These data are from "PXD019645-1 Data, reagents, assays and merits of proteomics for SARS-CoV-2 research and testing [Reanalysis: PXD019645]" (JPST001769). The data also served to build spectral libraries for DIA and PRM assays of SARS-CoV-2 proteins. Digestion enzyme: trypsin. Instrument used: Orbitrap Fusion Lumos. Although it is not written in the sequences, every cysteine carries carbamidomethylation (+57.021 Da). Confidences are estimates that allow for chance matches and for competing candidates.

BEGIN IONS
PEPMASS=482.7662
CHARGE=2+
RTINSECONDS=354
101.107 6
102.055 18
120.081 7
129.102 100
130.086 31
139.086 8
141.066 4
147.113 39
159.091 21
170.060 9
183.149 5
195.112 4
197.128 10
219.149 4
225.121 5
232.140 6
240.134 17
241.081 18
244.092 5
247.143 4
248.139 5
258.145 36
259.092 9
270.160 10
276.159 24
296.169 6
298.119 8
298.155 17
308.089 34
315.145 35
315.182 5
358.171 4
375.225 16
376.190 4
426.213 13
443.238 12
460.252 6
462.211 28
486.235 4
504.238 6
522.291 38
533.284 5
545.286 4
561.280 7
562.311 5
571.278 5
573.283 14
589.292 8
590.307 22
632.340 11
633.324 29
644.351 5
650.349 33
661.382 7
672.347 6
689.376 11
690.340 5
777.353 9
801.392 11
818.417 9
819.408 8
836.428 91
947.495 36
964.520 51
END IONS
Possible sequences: {"KWQFVEK": 0.99}
Formula: C47H69N11O11
Theoretical neutral mass: 963.5178 Da
Precursor mass error: +0.0 ppm
Matched intensity: 74%
Bond coverage: 6 of 6
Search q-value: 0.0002
Observed mass: 963.518 Da
Residues the ladder does not order: none
Ion assignments:
m/z 101.107: a1
m/z 102.055: Imm-E
m/z 120.081: Imm-F
m/z 129.102: y1-H2O
m/z 130.086: y1-NH3
m/z 147.113: y1
m/z 159.091: Imm-W
m/z 219.149: int(FV-CO)
m/z 247.143: int(FV)
m/z 258.145: y2-H2O
m/z 276.159: y2
m/z 298.155: b2-NH3
m/z 315.145: int(WQ)
m/z 315.182: b2
m/z 375.225: y3
m/z 426.213: b3-NH3
m/z 443.238: b3
m/z 462.211: int(WQF)
m/z 522.291: y4
m/z 561.280: int(WQFV)
m/z 562.311: a4
m/z 573.283: b4-NH3
m/z 590.307: b4
m/z 632.340: y5-H2O
m/z 633.324: y5-NH3
m/z 650.349: y5
m/z 661.382: a5
m/z 672.347: b5-NH3
m/z 689.376: b5
m/z 801.392: b6-NH3
m/z 818.417: b6
m/z 819.408: y6-NH3
m/z 836.428: y6
m/z 964.520: parent